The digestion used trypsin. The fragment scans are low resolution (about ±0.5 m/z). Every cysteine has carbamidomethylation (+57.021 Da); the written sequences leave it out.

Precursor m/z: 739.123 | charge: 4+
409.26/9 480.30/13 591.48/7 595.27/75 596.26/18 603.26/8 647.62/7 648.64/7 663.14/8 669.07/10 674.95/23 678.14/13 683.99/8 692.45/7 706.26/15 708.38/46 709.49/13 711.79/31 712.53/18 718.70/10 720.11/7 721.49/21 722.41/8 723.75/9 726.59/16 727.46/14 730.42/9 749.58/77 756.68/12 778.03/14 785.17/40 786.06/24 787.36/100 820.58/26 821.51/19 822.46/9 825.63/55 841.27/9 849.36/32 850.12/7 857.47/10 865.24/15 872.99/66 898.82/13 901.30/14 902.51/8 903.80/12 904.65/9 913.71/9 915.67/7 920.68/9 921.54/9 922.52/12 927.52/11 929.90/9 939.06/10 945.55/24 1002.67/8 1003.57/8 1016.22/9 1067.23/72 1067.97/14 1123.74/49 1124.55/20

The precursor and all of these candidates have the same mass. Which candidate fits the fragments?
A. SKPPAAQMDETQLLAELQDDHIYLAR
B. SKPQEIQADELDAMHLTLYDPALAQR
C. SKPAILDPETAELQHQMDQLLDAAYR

Which one? C, SKPAILDPETAELQHQMDQLLDAAYR. Matched b and y ions by option: 5 for A, 6 for B and 21 for C.

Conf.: 0.99
Assigned peaks:
mz,ion
409.26,y3
480.30,y4
595.27,y5
708.38,y6
913.71,y24³⁺
945.55,b17²⁺
1067.23,b19²⁺
749.58,b20³⁺
787.36,b21³⁺
825.63,b22³⁺
849.36,b23³⁺
872.99,b24³⁺
711.79,b19³⁺ or y18³⁺
1123.74,b20²⁺ or b11
596.26,y5 iso1
709.49,y6 iso1